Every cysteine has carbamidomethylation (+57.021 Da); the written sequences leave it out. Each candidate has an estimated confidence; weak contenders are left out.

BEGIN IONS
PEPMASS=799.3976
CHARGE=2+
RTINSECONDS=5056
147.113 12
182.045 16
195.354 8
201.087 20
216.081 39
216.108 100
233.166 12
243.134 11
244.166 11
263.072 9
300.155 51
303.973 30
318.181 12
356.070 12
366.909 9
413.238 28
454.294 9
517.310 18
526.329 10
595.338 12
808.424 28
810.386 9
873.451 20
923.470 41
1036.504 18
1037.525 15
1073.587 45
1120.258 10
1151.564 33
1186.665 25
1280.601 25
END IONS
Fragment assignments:
mz,ion
517.310,y5
808.424,y7 +YQ
923.470,y8 +D
1151.564,y10 +DL
1280.601,y11 +E
318.181,b3 +FGI
Leading candidate: FGIEDLDYQASLAR
Certainty: highly likely, 90%
Modifications: none
Formula: C71H108N18O24
Error: +1.4 ppm
Explained intensity: 23%
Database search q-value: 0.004
Species: Danio rerio
Measured neutral mass: 1596.781 Da
Residues whose order the peaks leave open: F1-I3, D5-L6, Y8-Q9, A10-R14
Probably mixed in: AEVLISIEANEAIVK, 2+, precursor 799.95. Ions: y1 147.113, b2 201.087, b3 300.155, b4 413.238, y10 1073.587, y11 1186.665

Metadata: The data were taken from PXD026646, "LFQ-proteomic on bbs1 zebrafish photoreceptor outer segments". Sample origin: Danio rerio. Study of the role of Bbs1/BBSome in zebrafish photoreceptor outer segment protein composition. Outer segments were mechanically isolated and sucrose-gradient enriched from adult (5 month) zygotic bbs1 mutants and wild-type sibling controls (4 pooled samples each) and analysed by label-free quantitative proteomics. Sample details: material: photoreceptor outer segments (retina); genotype: wild type sibling; time: adult, 5 months; extract: sucrose gradient enriched outer segments. Digestion enzyme: trypsin. Setup: Q Exactive HF, HCD.